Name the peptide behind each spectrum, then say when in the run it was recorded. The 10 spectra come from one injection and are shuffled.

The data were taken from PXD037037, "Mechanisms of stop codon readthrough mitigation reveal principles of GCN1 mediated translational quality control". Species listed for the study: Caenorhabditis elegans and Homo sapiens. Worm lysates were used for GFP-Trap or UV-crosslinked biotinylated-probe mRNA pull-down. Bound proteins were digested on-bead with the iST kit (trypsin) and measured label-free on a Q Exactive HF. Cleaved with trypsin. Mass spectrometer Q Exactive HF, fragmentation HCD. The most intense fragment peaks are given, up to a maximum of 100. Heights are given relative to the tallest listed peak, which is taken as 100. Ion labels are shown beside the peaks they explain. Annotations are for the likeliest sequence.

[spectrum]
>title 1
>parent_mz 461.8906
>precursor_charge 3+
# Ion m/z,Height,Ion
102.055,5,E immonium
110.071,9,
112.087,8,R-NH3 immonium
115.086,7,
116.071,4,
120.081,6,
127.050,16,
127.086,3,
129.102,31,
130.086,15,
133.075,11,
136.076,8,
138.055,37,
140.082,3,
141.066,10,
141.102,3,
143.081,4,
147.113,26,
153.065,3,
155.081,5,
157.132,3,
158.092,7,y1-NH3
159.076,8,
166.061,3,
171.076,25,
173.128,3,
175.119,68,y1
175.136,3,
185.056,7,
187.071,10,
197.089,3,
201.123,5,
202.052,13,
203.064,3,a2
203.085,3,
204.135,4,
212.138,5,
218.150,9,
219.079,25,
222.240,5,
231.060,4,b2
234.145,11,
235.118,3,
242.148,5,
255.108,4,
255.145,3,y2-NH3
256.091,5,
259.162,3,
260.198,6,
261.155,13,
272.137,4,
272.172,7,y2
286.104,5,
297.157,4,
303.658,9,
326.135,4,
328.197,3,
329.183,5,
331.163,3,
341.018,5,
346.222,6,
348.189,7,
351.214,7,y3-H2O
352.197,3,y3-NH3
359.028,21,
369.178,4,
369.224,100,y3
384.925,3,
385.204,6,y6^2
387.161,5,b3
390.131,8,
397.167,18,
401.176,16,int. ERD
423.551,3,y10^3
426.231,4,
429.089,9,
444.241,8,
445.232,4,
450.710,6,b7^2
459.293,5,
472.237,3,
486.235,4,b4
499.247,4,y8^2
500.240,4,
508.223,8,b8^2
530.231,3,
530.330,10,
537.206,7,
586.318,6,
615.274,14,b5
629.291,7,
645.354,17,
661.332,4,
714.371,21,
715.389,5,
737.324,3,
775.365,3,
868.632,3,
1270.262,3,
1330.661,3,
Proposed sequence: DDRVEERDPPR
Assignment confidence: near certain
Eluted at 11.9 min

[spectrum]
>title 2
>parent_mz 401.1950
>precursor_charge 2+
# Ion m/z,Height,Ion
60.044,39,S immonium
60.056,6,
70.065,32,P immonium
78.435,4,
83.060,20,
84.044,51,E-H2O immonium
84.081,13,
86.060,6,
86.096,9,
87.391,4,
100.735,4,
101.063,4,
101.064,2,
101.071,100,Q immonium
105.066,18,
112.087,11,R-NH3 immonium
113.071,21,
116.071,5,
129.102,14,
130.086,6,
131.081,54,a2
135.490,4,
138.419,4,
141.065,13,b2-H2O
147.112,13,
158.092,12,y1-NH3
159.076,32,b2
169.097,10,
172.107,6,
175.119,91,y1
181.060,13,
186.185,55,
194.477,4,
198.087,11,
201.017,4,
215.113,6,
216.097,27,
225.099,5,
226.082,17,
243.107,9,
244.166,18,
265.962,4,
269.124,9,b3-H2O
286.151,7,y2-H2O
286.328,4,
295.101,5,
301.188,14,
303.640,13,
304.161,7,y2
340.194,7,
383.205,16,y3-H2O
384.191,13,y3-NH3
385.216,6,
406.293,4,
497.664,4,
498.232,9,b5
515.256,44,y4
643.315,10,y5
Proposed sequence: ASQNPER
Assignment confidence: very likely
Eluted at 2.2 min

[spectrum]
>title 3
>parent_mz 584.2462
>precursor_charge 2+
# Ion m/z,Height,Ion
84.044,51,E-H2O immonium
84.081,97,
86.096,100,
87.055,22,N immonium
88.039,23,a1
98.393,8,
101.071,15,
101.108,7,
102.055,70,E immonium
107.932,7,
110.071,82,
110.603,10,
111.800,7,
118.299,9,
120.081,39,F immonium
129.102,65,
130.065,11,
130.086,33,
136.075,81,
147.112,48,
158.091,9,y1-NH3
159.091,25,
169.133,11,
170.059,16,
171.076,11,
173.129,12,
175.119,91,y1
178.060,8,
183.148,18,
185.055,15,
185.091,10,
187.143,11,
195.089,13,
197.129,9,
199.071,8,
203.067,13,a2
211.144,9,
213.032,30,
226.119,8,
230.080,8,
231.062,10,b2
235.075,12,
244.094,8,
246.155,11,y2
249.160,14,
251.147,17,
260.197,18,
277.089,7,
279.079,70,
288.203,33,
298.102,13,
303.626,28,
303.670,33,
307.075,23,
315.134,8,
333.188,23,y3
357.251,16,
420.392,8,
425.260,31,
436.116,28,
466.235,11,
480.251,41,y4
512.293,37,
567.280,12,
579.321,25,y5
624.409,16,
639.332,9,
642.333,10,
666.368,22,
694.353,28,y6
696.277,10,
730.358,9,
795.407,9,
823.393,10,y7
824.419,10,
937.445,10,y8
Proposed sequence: DDNEDVFSAR
Assignment confidence: near certain
Eluted at 42.0 min

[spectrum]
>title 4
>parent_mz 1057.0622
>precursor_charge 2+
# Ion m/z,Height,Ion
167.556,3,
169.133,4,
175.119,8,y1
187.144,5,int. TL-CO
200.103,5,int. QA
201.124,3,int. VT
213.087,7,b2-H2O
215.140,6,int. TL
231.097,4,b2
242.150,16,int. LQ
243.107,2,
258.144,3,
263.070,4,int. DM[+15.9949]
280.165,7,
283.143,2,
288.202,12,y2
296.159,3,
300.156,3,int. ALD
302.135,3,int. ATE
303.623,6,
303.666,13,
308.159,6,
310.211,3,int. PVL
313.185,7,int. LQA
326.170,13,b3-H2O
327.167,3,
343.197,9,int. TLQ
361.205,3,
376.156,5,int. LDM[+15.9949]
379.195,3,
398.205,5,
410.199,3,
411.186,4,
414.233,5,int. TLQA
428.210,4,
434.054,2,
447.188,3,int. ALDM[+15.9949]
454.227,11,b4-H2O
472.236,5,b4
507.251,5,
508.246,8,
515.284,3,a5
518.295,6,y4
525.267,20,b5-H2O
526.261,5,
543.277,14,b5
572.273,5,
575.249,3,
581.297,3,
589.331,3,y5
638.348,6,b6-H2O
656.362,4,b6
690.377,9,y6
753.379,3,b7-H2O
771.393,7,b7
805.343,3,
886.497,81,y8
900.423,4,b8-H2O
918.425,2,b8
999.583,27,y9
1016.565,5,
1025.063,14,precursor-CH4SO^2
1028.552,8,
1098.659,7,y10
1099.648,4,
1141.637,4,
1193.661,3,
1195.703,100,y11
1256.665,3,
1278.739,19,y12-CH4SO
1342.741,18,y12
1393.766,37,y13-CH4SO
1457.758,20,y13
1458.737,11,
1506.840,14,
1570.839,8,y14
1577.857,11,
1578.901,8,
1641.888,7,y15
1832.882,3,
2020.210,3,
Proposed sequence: ETLQALDM[+15.9949]PVLPVTATEIR
Assignment confidence: near certain
Eluted at 103.2 min

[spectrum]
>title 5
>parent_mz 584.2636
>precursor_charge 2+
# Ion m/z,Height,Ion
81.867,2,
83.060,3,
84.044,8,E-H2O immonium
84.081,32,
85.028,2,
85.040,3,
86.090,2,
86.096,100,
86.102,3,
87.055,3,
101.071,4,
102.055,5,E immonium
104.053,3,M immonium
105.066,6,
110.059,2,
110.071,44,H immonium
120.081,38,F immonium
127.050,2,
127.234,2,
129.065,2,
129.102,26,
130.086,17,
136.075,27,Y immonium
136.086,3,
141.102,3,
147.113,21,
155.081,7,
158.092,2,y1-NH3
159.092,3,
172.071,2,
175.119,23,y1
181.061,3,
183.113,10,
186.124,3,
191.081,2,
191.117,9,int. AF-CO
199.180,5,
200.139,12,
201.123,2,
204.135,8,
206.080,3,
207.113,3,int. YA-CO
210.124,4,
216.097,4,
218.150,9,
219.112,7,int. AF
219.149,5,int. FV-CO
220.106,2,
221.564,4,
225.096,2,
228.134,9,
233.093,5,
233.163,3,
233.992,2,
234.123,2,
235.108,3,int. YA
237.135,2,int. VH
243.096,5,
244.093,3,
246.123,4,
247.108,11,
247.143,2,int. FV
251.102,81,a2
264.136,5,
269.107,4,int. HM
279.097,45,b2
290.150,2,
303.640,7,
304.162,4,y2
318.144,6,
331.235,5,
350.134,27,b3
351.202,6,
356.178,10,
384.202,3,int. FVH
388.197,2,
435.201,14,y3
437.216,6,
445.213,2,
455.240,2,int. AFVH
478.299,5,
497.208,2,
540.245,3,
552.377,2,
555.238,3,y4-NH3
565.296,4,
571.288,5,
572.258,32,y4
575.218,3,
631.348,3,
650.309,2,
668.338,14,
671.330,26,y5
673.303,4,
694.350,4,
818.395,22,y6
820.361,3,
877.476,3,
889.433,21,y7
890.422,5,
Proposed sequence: DYAFVHMER
Assignment confidence: near certain
Eluted at 53.4 min

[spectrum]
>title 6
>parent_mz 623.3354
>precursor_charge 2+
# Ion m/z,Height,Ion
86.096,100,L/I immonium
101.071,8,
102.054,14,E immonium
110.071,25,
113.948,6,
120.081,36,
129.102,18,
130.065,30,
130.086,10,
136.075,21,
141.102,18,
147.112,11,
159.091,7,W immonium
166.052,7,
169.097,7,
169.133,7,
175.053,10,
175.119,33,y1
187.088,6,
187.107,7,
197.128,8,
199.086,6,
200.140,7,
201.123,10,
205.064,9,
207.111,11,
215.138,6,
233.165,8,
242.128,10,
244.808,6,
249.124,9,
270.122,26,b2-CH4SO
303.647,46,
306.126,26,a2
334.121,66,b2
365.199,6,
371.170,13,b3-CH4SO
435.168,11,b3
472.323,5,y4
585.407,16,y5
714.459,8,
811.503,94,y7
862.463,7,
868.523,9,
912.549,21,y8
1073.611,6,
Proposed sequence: M[+15.9949]WTPELAILR
Assignment confidence: near certain
Eluted at 94.7 min

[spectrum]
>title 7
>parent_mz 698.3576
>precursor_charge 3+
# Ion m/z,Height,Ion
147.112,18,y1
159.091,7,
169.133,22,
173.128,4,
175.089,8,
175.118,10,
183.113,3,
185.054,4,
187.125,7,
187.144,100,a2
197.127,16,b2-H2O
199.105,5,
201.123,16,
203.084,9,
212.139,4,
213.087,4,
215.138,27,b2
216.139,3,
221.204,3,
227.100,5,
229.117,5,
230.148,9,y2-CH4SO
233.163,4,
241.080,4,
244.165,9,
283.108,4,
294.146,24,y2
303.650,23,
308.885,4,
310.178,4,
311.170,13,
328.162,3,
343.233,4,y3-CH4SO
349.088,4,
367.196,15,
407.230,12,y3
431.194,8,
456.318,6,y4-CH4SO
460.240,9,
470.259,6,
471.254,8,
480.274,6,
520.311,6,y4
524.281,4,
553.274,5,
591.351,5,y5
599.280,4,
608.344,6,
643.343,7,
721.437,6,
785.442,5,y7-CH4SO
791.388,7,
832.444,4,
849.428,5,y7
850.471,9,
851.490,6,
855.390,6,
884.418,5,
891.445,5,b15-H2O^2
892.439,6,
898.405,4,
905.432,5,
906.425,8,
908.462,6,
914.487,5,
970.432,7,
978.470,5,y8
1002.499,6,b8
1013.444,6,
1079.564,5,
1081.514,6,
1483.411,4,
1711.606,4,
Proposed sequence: TLQM[+15.9949]LRENLEEEAIIM[+15.9949]K
Assignment confidence: near certain
Eluted at 73.7 min

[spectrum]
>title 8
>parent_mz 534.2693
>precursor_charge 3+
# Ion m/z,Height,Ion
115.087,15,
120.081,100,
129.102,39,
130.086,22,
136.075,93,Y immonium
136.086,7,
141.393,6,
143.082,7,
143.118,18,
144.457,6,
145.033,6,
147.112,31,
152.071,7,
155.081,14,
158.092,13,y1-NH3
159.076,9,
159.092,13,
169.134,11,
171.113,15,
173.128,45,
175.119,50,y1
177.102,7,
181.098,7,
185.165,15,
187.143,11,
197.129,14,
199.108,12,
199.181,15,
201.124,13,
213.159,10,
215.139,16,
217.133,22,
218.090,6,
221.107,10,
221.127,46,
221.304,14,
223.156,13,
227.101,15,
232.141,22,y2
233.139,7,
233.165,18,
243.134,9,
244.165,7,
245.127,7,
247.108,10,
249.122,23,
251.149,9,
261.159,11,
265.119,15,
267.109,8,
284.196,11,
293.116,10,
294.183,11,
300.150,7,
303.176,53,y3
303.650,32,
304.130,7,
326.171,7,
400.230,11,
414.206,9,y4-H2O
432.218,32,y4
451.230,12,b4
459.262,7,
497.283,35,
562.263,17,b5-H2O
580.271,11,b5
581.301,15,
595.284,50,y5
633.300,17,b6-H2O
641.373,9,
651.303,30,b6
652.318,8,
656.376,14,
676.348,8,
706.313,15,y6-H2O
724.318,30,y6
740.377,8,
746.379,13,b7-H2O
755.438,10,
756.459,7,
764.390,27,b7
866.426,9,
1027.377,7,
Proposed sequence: EALHEALLEYEAGR
Assignment confidence: near certain
Eluted at 63.7 min

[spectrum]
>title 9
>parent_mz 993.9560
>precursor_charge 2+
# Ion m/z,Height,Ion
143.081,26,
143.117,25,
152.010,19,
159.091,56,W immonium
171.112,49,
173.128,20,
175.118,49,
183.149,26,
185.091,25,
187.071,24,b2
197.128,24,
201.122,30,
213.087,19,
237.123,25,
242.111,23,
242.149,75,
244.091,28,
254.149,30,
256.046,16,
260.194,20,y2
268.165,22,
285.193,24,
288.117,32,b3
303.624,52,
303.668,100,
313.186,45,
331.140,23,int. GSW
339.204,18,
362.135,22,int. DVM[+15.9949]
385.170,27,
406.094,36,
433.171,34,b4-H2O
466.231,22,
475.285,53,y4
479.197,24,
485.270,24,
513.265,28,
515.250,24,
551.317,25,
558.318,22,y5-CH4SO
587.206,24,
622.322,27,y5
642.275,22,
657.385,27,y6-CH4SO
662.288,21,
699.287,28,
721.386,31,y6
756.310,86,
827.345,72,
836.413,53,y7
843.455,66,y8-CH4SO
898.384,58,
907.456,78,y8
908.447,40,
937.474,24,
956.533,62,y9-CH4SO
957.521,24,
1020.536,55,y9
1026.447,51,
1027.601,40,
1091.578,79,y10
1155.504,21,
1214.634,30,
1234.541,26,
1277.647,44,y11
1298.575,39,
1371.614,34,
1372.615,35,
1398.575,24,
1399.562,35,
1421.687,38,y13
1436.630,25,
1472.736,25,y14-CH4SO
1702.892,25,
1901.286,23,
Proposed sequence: EGTYDGSWALADVM[+15.9949]SQLK
Assignment confidence: near certain
Eluted at 94.1 min

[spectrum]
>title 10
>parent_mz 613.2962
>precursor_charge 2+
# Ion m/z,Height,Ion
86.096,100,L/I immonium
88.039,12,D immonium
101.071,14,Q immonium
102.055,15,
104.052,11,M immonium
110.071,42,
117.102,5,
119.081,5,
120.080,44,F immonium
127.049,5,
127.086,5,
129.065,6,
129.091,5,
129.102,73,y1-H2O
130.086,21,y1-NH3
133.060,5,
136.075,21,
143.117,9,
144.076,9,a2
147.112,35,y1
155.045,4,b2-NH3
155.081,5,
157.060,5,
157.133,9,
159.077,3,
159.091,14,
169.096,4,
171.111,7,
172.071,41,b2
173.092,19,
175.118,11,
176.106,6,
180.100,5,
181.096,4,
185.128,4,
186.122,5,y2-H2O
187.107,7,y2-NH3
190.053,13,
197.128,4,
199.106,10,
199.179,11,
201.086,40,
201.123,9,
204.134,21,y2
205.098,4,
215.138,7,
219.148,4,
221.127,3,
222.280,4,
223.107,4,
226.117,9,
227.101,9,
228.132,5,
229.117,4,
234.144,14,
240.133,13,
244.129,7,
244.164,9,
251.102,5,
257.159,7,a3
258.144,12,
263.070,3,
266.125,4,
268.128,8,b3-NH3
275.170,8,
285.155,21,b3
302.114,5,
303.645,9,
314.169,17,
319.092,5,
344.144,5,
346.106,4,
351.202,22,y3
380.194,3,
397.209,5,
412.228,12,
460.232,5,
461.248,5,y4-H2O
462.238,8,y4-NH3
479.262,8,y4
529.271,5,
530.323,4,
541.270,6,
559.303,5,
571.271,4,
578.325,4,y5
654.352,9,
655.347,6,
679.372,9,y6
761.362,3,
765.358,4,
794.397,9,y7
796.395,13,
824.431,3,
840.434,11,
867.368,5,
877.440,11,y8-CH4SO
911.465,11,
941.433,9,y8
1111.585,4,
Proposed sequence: NGIM[+15.9949]DTVQFGK
Assignment confidence: near certain
Eluted at 52.0 min